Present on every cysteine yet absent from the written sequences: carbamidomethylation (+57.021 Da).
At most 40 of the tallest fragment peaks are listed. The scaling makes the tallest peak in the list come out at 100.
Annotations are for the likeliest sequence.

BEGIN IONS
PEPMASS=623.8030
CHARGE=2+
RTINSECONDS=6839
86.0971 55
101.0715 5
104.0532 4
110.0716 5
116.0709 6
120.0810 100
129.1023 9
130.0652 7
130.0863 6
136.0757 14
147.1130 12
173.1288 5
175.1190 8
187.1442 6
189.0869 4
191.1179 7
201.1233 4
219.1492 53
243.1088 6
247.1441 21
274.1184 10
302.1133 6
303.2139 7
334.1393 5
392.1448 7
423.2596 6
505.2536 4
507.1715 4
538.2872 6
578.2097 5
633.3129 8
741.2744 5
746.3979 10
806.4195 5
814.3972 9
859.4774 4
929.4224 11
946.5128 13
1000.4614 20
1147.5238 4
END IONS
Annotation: 147.1130 [y1 +K], 423.2596 [y3 +YI], 538.2872 [y4 +D], 814.3972 [y6 +FE], 929.4224 [y7 +D], 1000.4614 [y8 +A], 1147.5238 [y9 +F], 247.1441 [b2 +VF], 129.1023 [y1-H2O], 130.0863 [y1-NH3], 219.1492 [a2], 334.1393 [int. FAD], 392.1448 [int. DFE], 507.1715 [int. DFED], 86.0971 [immonium L/I], 120.0810 [immonium F], 136.0757 [immonium Y]
ID: VFADFEDYIK (secure)
PTMs: none | Chemical formula: C60H83N11O18 | Precursor error: -0.2 ppm | Cleavages seen: 7 of 9 | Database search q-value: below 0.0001 | Protein's organism: Dicentrarchus labrax | Measured neutral mass: 1245.591 Da

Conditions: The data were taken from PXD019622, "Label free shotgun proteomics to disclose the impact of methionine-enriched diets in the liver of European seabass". Sample source (organism): Dicentrarchus labrax. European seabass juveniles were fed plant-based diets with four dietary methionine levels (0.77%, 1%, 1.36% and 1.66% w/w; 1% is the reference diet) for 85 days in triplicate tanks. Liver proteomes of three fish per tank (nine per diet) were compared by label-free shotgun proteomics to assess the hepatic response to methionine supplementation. Conditions of this sample: material: liver; time: 85 days of feeding. Digestion enzyme: trypsin. Instrument | Q Exactive.